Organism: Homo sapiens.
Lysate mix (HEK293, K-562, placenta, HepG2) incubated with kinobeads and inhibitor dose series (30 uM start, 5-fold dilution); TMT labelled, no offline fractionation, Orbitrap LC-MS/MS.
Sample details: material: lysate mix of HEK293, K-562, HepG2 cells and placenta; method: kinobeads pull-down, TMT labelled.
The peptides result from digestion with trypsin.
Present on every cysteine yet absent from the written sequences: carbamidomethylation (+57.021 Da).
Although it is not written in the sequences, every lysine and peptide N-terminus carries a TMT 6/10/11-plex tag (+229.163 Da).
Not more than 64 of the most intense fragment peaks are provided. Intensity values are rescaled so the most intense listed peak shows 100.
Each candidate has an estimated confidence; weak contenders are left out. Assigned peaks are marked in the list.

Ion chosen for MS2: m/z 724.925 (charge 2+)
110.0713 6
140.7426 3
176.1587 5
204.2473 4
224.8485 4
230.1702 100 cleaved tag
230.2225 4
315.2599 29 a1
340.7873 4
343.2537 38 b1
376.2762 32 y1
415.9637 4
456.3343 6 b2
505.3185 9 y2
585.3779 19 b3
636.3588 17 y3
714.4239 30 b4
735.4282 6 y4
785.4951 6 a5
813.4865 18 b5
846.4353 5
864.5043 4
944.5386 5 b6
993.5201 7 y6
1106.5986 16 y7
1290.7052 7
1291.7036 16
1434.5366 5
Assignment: ILEEVMEK
P(correct): 99%
Other possibilities: -
Theoretical neutral mass: 1447.8362 Da
Share of listed intensity explained: 82%
Backbone bonds with an ion: 7 of 7
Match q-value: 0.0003
Protein's organism: Homo sapiens
Neutral mass: 1447.835 Da